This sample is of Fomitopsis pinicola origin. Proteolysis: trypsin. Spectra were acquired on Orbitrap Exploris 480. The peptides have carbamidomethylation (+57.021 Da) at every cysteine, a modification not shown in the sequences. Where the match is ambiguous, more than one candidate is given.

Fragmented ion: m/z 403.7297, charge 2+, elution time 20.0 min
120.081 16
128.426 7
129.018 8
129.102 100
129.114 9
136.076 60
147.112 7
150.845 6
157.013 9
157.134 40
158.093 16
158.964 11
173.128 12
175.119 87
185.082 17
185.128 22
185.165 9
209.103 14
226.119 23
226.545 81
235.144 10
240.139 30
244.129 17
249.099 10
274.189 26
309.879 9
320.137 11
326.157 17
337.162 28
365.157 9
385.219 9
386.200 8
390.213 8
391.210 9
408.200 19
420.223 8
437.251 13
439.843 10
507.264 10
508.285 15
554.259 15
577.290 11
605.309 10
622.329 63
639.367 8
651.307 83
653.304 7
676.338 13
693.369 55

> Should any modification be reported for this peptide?
No reportable modification.

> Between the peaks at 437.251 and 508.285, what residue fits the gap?
The residue matching the gap of 71.034 is alanine (A), residue mass 71.037.

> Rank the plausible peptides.
LANAYVR
Probability: 0.99

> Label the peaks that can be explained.
175.119 y1 +R, 274.189 y2 +V, 437.251 y3 +Y, 508.285 y4 +A, 622.329 y5 +N, 693.369 y6 +A, 185.128 b2 +LA, 158.093 y1-NH3, 420.223 y3-NH3, 605.309 y5-NH3, 676.338 y6-NH3, 157.134 a2, 129.114 immonium R, 136.076 immonium Y

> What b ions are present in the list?
b2.

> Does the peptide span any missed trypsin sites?
Zero.

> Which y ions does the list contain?
y1, y2, y3, y4, y5 and y6.